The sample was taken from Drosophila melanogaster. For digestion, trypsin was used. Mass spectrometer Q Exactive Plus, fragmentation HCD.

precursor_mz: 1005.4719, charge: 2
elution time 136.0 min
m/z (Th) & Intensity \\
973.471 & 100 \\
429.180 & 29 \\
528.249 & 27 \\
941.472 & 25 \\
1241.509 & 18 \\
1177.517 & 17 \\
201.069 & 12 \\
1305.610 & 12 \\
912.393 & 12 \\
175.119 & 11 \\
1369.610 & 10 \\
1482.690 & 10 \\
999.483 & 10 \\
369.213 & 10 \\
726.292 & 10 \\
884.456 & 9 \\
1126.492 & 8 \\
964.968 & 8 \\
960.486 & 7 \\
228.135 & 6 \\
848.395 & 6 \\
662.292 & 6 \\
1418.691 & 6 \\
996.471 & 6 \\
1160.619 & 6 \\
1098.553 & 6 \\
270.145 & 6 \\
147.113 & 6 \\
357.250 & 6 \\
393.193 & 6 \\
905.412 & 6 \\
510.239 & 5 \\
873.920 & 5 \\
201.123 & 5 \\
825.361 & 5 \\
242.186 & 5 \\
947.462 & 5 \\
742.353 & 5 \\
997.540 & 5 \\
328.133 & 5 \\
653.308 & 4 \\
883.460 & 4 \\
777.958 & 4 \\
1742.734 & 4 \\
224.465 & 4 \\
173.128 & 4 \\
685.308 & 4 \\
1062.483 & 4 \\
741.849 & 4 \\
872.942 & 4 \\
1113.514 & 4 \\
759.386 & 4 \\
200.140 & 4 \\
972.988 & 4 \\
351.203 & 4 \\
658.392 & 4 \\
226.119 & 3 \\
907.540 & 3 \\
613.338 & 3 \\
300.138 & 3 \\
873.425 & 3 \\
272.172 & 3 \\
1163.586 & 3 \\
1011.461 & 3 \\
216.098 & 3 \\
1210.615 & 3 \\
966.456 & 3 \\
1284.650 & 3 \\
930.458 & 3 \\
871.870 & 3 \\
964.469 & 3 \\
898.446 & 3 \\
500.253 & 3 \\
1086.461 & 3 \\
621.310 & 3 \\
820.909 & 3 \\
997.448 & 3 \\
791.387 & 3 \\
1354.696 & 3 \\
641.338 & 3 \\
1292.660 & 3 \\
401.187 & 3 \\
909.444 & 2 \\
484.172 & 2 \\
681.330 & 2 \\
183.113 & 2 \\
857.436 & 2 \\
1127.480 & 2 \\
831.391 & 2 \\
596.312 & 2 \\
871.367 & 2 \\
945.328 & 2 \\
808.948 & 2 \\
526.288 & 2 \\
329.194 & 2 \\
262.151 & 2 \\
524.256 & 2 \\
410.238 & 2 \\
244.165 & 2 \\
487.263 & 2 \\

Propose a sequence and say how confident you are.
SLC[Nethylmaleimide]VLKDDVSVGM[Oxidation]EAM[Oxidation]R (confidence 99%)

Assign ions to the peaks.
173.13 → a2+
175.12 → y1+
183.11 → b2-H2O+
201.12 → b2+
329.19 → y3-CH4SO+
393.19 → y3+
401.19 → a3+
429.18 → b3+
500.25 → a4+
510.24 → b4-H2O+
528.25 → b4+
613.34 → a5+
641.34 → b5+
653.31 → y12-CH4SO++
662.29 → y6-CH4SO+
685.31 → y12++
726.29 → y6+
741.85 → y13++
742.35 → y13++ isotope
759.39 → y14-CH4SO++
791.39 → y14++
825.36 → y7+
848.40 → y8-CH4SO+
884.46 → b7+
905.41 → y15++
912.39 → y8+
947.46 → y9-CH4SO+
973.47 → parent-CH4SO++
996.47 → parent-H2O++
999.48 → b8+
1011.46 → y9+
1062.48 → y10-CH4SO+
1098.55 → b9+
1126.49 → y10+
1177.52 → y11-CH4SO+
1241.51 → y11+
1284.65 → b11+
1305.61 → y12-CH4SO+
1369.61 → y12+
1418.69 → y13-CH4SO+
1482.69 → y13+

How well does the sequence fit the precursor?
Compared with the calculated m/z (1005.4707), the error amounts to +1.2 ppm.

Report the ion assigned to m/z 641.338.
It is b5+ at m/z 641.338: the first 5 residues (SLCVL), charge 1+.

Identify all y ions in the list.
y1, y3, y6, y7, y8, y9, y10, y11, y12, y13, y14 and y15.